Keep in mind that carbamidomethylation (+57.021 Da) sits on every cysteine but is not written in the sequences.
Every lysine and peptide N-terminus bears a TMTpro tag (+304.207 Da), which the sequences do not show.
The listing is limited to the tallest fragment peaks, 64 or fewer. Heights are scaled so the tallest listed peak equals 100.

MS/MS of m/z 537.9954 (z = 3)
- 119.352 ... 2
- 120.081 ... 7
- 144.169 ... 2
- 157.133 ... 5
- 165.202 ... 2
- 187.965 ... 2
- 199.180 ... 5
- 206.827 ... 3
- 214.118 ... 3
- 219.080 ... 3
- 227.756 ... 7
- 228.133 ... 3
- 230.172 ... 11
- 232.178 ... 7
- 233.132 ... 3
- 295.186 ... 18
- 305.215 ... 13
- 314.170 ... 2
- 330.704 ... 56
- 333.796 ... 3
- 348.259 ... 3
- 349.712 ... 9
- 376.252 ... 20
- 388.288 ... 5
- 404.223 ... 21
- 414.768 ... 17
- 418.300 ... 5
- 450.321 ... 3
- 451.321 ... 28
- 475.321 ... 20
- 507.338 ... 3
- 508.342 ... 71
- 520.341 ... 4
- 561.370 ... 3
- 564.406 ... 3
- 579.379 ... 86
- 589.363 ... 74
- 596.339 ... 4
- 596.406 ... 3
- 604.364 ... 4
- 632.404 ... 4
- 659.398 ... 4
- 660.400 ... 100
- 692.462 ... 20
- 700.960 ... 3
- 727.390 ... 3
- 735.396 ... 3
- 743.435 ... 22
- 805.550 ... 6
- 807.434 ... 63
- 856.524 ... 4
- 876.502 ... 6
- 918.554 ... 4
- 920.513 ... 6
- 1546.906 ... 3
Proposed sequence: AVNAM(ox)ILAGK 99%
Calculated mass: 1610.9675 Da
Precursor error: -1.9 ppm
Matched intensity: 69%
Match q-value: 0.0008
Source protein: BAR/IMD domain-containing adapter protein 2-like 1 (BAIAP2L1, Q9UHR4)
Location: 40-49
Measured neutral mass: 1610.964 Da
Interpreted peaks: 214.12 (int. VN), 219.08 (int. AM(ox)), 305.22 (intact tag), 348.26 (a1), 376.25 (b1), 451.32 (y1), 475.32 (b2), 508.34 (y2), 561.37 (a3), 579.38 (y3), 589.36 (b3), 632.40 (a4), 660.40 (b4), 692.46 (y4), 743.44 (b5-CH4SO), 805.55 (y5), 807.43 (b5), 856.52 (b6-CH4SO), 920.51 (b6)

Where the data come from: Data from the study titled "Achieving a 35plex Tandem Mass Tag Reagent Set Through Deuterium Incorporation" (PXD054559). Species: Homo sapiens. Sample details: material: cells. The protein sample was treated with trypsin for digestion. Precursors were fragmented using HCD.